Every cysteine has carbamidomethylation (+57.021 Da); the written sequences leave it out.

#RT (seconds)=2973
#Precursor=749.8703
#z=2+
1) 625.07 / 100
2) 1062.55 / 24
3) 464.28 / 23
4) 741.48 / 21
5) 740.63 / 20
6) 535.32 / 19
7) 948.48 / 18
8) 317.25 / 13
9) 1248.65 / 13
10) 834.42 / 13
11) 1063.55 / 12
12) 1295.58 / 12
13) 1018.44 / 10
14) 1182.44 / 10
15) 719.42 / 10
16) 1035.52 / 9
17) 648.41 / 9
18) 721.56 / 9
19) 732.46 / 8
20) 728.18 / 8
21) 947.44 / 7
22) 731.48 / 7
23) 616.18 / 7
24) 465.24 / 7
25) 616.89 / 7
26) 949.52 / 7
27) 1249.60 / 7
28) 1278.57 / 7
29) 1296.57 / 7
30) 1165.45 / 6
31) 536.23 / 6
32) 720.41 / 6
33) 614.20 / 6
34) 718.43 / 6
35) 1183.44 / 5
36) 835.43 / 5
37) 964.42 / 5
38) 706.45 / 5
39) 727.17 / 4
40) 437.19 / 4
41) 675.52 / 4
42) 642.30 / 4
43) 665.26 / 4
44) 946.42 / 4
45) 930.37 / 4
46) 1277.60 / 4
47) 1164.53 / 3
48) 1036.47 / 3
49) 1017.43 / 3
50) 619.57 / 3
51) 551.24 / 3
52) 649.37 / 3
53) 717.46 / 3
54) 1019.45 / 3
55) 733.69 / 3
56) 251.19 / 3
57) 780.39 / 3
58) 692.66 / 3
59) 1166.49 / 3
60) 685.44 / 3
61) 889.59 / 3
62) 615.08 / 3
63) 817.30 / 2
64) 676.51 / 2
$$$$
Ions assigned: y3 317.25; y4 464.28; y5 535.32; y6 648.41; y7 719.42; y8 834.42; y9 948.48; y10 1062.55; y11 1248.65; y11++ 625.07; y12++ 706.45; b2 251.19; b3 437.19; b4 551.24; b5 665.26; b6 780.39; b8 964.42; b9 1035.52; b10 1182.44; b11 1295.58; b8-H2O 946.42; b8-NH3 947.44; b9-H2O 1017.43; b9-NH3 1018.44; b10-H2O 1164.53; b10-NH3 1165.45; b11-H2O 1277.60; b11-NH3 1278.57; precursor-H2O++ 740.63; y4 M+1 465.24; y5 M+1 536.23; y6 M+1 649.37; y7 M+1 720.41; y8 M+1 835.43; y9 M+1 949.52; b9-NH3 M+1 1019.45; b9 M+1 1036.47; y10 M+1 1063.55; b10-NH3 M+1 1166.49; b10 M+1 1183.44; y11 M+1 1249.60; b11 M+1 1296.57
Candidate peptides:
  SYWNNDALAFLGK	0.99
Molecular formula: C70H99N17O20; Theoretical neutral mass: 1497.7252 Da; Matched intensity: 78%; Measured neutral mass: 1497.726 Da; Cleavage: one end was not made by the enzyme

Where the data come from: Sample details: run type: standard; material: synthetic tryptic peptide pool. Fragmentation was carried out by CID, with Orbitrap Fusion ETD as the instrument. Fragment m/z values are accurate only to about 0.5. Source: synthetic peptides.